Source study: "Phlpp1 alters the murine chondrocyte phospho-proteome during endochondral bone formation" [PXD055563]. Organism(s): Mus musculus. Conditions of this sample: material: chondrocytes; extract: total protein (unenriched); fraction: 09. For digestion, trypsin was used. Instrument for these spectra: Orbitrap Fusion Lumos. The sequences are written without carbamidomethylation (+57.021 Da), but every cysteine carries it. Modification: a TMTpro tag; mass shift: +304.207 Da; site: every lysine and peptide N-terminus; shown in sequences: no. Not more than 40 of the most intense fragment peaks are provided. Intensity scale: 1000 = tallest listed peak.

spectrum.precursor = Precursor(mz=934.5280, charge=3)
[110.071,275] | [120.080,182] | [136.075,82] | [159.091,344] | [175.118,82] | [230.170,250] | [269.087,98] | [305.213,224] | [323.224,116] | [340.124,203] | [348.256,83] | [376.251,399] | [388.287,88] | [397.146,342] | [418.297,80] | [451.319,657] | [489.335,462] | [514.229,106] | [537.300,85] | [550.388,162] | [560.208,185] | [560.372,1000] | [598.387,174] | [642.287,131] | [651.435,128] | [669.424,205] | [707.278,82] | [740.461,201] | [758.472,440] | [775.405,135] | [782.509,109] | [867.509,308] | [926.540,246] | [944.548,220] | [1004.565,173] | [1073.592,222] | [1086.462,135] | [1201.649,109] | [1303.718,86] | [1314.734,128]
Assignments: 560.372 is b3, 451.319 is y1, 489.335 is b2, 758.472 is b5, 376.251 is b1, 159.091 is Imm-W, 867.509 is y5, 110.071 is Imm-H, 926.540 is b6-H2O, 305.213 is tag ion, 1073.592 is b7, 944.548 is b6, 740.461 is b5-H2O, 1004.565 is y6, 550.388 is y2, 642.287 is PTWEQ internal, 651.435 is y3, 1314.734 is b9, 1201.649 is b8, 514.229 is PTWE internal, 1303.718 is y9, 348.256 is a1
Leading candidate: ALAPTWEQLALGLEHSETVK
Est. probability: 99%
Error: +0.1 ppm
Intensity explained: 70%
Bond coverage: 14 of 19
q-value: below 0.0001
Measured neutral mass: 2800.562 Da